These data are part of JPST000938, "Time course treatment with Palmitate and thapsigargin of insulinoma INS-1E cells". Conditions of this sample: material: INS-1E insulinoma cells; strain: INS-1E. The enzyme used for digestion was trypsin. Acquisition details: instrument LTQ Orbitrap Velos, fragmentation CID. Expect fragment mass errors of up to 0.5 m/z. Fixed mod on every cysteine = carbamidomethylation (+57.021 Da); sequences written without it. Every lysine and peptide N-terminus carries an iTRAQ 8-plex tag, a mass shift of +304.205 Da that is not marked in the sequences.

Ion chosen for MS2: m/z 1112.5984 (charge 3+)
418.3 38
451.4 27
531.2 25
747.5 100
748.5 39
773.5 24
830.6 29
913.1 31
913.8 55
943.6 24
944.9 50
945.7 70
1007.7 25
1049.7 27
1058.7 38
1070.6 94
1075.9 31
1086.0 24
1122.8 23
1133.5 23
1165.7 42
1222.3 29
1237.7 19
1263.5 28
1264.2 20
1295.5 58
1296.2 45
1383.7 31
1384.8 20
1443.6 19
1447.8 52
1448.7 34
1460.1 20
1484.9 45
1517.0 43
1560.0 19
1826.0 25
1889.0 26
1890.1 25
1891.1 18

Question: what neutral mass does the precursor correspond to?
(m/z − 1.00728) × 3 = 3334.773 Da.

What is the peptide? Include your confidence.
LLIEM[Oxidation]EQRLEQGQPIDDLM[Oxidation]PAQK
Estimated confidence: 99%

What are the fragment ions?
451.4 is y1+; 747.5 is y4+; 1007.7 is y6+; 1122.8 is y7+; 1237.7 is y8+; 1447.8 is y10+; 945.7 is y14++; 1460.1 is y22++; 418.3 is b1+; 773.5 is b4+; 1049.7 is b6+; 1889.0 is b13+; 944.9 is b13++; 1295.5 is b19++; 1443.6 is b22++; 748.5 is y4+ isotope; 1448.7 is y10+ isotope

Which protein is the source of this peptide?
Creatine kinase B-type (Ckb, P07335, Rattus norvegicus), residues 359 to 381.

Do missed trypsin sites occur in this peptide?
1, on the C-terminal side of R8.

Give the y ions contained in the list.
y1, y4, y6, y7, y8, y10, y14 and y22.